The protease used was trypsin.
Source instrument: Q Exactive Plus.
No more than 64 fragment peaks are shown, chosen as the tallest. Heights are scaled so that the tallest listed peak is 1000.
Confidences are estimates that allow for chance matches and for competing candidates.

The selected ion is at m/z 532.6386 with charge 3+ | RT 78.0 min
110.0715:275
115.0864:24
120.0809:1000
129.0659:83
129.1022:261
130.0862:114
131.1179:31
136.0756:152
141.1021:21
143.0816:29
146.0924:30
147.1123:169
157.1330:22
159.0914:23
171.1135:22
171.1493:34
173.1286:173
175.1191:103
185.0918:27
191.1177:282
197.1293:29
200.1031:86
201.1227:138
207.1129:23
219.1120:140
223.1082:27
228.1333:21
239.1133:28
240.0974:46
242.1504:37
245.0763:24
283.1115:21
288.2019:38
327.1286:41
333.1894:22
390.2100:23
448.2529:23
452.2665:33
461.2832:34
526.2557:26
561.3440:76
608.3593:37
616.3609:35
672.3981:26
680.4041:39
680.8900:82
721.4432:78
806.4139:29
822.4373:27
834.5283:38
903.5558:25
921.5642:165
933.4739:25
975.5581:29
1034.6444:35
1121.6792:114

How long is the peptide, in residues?
Its length is 14 residues.

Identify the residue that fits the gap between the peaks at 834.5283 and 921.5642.
For a gap of 87.0359, the match is serine (S), with residue mass 87.0320.

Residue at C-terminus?
K (lysine).

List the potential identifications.
FAQQSLSLLRPAHK
Est. probability: 99%

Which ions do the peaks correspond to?
* 147.1123 = y1 +K
* 452.2665 = y4 +PAH
* 608.3593 = y5 +R
* 721.4432 = y6 +L
* 834.5283 = y7 +L
* 921.5642 = y8 +S
* 461.2832 = y8^2
* 1034.6444 = y9 +L
* 1121.6792 = y10 +S
* 561.3440 = y10^2
* 219.1120 = b2 +FA
* 129.1022 = y1-H2O
* 130.0862 = y1-NH3
* 903.5558 = y8-H2O
* 616.3609 = y11-H2O^2
* 680.8900 = y12-NH3^2
* 191.1177 = a2
* 173.1286 = int. SL-CO
* 200.1031 = int. AQ
* 201.1227 = int. SL
* 110.0715 = immonium H
* 120.0809 = immonium F

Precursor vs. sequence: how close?
m/z calculated: 532.6387. Resulting error: -0.2 ppm.

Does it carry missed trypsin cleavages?
Count: 0.

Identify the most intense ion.
mz=120.0809; ion=immonium F; description=the immonium ion of phenylalanine

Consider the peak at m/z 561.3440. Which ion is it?
The annotation at m/z 561.3440 is y10^2, which stands for the last 10 residues (SLSLLRPAHK), charge 2+.